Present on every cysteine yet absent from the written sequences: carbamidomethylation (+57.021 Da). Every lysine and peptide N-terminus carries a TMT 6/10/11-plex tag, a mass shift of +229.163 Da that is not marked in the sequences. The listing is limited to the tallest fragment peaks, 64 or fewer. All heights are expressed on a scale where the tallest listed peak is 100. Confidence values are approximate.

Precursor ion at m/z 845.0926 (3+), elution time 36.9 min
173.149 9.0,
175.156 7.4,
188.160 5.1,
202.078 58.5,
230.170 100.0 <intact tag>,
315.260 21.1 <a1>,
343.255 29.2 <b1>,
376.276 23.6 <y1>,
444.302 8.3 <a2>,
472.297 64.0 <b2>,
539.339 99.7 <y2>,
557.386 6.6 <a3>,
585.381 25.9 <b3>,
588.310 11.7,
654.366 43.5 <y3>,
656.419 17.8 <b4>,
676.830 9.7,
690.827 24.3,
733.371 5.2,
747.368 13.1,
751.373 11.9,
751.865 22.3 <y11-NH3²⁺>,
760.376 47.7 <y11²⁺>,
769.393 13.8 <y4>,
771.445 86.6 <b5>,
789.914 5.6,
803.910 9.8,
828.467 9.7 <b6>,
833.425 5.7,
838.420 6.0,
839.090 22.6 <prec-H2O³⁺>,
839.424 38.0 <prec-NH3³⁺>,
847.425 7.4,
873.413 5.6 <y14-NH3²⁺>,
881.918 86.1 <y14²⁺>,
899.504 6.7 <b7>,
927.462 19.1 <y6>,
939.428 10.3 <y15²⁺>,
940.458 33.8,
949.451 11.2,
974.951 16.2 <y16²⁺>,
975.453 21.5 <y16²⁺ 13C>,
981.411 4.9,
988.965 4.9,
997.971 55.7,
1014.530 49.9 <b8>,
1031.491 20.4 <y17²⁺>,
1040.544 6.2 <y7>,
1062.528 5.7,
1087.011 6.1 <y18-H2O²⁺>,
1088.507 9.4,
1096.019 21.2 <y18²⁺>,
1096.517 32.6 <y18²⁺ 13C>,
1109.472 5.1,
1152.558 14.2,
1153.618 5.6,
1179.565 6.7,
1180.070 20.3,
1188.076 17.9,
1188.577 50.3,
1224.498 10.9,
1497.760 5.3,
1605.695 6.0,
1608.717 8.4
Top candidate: LEIADGADQSELLSADDYK with a sodium ion in place of a proton (+21.982 Da) (unlocalised) (90%)

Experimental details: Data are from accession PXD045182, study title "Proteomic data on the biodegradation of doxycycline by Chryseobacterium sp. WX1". Material from Chryseobacterium sp. P567 was analysed. Experimental condition: strain: WX1; material: cells; time: 24 h; medium: doxycycline degradation medium. Enzyme: trypsin. Instrument = Orbitrap Exploris 480; fragmentation = HCD.